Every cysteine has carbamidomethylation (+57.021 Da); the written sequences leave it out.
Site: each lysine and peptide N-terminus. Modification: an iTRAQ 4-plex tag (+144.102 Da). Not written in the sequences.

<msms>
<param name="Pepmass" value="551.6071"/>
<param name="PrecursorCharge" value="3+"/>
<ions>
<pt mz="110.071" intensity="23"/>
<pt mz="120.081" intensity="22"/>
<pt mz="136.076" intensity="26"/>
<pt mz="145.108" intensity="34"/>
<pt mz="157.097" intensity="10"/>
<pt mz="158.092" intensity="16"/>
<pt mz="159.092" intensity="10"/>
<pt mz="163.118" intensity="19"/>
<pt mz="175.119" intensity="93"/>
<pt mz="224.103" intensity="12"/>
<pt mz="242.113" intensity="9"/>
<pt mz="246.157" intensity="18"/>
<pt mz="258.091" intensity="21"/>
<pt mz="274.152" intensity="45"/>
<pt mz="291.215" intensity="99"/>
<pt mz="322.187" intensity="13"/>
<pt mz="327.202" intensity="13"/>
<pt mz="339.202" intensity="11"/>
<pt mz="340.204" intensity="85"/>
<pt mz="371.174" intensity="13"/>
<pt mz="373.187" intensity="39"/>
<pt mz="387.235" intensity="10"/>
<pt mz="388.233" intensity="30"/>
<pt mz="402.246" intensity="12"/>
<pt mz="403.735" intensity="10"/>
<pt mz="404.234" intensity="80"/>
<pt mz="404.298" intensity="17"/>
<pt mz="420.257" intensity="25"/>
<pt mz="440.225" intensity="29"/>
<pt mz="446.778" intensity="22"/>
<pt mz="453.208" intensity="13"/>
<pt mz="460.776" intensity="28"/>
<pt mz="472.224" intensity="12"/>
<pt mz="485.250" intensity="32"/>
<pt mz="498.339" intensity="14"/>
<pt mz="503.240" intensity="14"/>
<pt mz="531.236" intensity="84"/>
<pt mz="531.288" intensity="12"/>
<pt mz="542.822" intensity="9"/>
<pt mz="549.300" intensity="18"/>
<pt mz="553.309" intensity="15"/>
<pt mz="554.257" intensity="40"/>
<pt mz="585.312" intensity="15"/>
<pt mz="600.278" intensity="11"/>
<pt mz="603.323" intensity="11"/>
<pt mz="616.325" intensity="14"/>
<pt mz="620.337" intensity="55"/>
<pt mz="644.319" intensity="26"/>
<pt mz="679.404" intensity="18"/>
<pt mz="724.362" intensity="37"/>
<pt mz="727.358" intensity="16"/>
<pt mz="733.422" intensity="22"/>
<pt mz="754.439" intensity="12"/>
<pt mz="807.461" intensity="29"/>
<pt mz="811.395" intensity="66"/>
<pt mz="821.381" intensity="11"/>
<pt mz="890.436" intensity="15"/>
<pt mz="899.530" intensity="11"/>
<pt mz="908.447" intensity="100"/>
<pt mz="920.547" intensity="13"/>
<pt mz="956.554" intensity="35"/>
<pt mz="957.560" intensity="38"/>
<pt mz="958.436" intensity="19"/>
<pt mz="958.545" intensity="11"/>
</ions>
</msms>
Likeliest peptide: EPCITPSGITYDR
Certainty: very strong
Modified residues: only the fixed ones
Formula: C68[13C]3H113N18[15N]O24S
Calculated mass: 1651.7998 Da
Intensity explained: 40%
Cleavages seen: 9 of 12
Organism: Mus musculus
Observed mass: 1651.799 Da
Stretches of unproven order: P2-C3, G8-I9, Y11-D12
Marked peaks: 908.447 [y8] | 175.119 [y1] | 531.236 [b3] | 811.395 [y7] | 274.152 [b1] | 554.257 [y4] | 724.362 [y6] | 145.108 [intact tag] | 136.076 [immonium Y] | 644.319 [b4] | 246.157 [a1] | 727.358 [b5-H2O] | 158.092 [y1-NH3] | 890.436 [y8-H2O] | 503.240 [a3] | 616.325 [a4] | 453.208 [y3] | 371.174 [PCI internal] | 472.224 [PCIT internal] | 224.103 [PSG-H2O internal] | 242.113 [PSG internal]

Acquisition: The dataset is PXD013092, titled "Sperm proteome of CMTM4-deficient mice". Organism(s): Mus musculus. Conditions of this sample: material: sperm; itraq mix: Cmtm4 knockout and wild type. Digested with trypsin. The instrument used was Q Exactive.